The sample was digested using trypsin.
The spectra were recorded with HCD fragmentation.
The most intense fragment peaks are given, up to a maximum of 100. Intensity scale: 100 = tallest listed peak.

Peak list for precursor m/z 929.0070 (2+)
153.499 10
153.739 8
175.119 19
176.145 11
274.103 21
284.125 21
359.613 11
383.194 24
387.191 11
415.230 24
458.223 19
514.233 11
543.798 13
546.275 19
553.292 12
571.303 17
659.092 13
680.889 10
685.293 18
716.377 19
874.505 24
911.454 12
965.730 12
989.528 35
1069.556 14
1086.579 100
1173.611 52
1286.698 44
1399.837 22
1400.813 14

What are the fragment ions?
y1+ (175.119), y8+ (874.505), y9+ (989.528), y10+ (1086.579), y10++ (543.798), y11+ (1173.611), y12+ (1286.698), b3+ (274.103), b4+ (387.191), b5+ (458.223), b6+ (571.303), y10-NH3+ (1069.556), b6-H2O+ (553.292)

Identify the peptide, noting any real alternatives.
* TGDIALLSPN(deam)GSLTIIDR: highly likely

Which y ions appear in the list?
y1, y8, y9, y10, y11 and y12.

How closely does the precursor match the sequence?
By calculation the m/z is 929.0018, which means an error of +5.6 ppm.

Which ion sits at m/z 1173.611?
You are looking at y11+ at m/z 1173.611, which corresponds to the last 11 residues (SPNGSLTIIDR), charge 1+.